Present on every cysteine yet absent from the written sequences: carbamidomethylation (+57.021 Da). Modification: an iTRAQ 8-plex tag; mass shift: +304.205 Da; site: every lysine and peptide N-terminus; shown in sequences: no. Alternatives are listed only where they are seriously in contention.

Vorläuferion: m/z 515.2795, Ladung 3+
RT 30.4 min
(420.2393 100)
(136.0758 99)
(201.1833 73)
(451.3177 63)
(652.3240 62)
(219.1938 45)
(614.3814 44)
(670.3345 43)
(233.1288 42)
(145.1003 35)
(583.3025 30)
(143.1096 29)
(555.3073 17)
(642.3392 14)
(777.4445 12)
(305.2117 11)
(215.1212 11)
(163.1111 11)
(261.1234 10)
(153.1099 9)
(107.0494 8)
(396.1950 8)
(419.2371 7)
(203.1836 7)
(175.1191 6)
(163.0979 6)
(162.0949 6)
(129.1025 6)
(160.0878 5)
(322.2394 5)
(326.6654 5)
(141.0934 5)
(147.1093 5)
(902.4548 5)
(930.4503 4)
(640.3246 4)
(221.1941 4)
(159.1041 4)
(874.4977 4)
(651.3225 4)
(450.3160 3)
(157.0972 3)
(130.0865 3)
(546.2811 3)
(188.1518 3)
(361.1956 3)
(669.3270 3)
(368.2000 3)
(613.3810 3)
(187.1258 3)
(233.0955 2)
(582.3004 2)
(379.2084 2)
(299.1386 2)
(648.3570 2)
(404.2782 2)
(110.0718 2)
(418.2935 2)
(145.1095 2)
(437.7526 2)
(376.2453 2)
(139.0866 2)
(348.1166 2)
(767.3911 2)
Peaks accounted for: 136.0758 Y immonium, 233.1288 PY-28 internal, 261.1234 PY internal, 305.2117 intact tag, 420.2393 b1, 437.7526 y4(2+), 451.3177 y1, 555.3073 a2, 583.3025 b2, 614.3814 y2, 642.3392 a3, 652.3240 b3-18, 670.3345 b3, 767.3911 b4, 777.4445 y3, 874.4977 y4, 902.4548 a5, 930.4503 b5
Plausible peptides:
- DYSPYYK - confident, 99%
PTMs: only the fixed ones
Molecular formula: C59[13C]14H106N14[15N]2O20
Calculated mass: 1542.8180 Da
Matched intensity: 61%
Order not fixed by the main ion series: none

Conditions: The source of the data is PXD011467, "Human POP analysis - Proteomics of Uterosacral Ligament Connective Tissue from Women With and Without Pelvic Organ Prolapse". The material is from Homo sapiens. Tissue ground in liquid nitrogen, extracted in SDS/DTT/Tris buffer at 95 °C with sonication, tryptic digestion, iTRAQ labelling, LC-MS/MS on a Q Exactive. Conditions of this sample: material: uterosacral ligament connective tissue. The sample was digested using trypsin. What were the spectra measured on? Q Exactive.